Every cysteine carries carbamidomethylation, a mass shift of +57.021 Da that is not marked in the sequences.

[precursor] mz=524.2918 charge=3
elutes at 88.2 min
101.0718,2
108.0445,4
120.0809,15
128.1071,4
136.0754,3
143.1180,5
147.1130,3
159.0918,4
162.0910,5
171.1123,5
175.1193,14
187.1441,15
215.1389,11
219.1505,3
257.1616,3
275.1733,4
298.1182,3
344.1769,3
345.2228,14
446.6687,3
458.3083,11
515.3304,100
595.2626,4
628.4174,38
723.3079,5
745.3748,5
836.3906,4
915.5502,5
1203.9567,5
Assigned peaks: {"175.1193": "y_1 +R", "345.2228": "y_3 +AV", "458.3083": "y_4 +L", "515.3304": "y_5 +G", "628.4174": "y_6 +L", "215.1389": "b_2 +TL", "344.1769": "b_3 +E", "257.1616": "y_2-NH3", "187.1441": "a_2", "143.1180": "int. GL-CO", "171.1123": "int. GL", "101.0718": "immonium Q", "159.0918": "immonium W"}
What it could be:
  TLEWQDGLLGLAVR: secure, 99%
Calculated monoisotopic mass: 1569.8515 Da | Cleavages seen: 7 of 13 | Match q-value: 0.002 | Source protein: Dynein heavy chain at 16F (Dhc16F, Q9VWZ3) | Location: 1748-1761 | Organism: Drosophila melanogaster | Neutral mass: 1569.854 Da | Order not fixed by the main ion series: T1-L2, W4-L8, A12-V13

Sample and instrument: Sample organism: Drosophila melanogaster. Recorded for this sample: strain: w1118; material: sperm from seminal vesicles; time: 7 days old; medium: cornmeal medium. The enzyme used for digestion was trypsin. MS/MS acquired on Q Exactive.